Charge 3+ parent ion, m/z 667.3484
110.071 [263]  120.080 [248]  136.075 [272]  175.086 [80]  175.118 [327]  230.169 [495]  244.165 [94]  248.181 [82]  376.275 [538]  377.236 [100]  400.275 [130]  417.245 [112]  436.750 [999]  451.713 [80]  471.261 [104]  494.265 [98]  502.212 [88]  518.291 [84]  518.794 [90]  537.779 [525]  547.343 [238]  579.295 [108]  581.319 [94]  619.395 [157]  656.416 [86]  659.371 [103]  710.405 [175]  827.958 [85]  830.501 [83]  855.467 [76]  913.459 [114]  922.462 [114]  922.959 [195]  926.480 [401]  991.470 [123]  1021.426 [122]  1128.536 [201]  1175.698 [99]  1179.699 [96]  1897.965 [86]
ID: [+229.1629]-GLFYTDSN[+0.9840]GREILER, 99%
Elemental formula: C85[13C]4H139N22[15N]O29; Share of listed intensity explained: 60%; Bond coverage: 9 of 14; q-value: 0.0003; Source protein: Lysosomal alpha-mannosidase (MAN2B1, O46432); Protein positions: 739-753; Organism: Felis catus; Precursor neutral mass: 1999.023 Da; Stretches of unproven order: G1-L2, T5-D6, G9-R10, E11-I12, L13-E14
Peaks accounted for: immonium F at 120.080, immonium Y at 136.075, y1+ at 175.118, intact tag at 230.169, b2+ at 400.275, y3+ at 417.245, y7++ at 436.750, y8++ at 494.265, y9++ at 537.779, b3+ at 547.343, y5+ at 659.371, b4+ at 710.405, y7-NH3+ at 855.467, b14++ at 913.459, b6+ at 926.480, b8+ at 1128.536

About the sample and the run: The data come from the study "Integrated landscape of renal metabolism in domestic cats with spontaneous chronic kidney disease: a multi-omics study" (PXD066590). Taxon: Felis catus. The sample: material: kidney cortex. Digestion protease: trypsin. Instrument for these spectra: Orbitrap Fusion Lumos.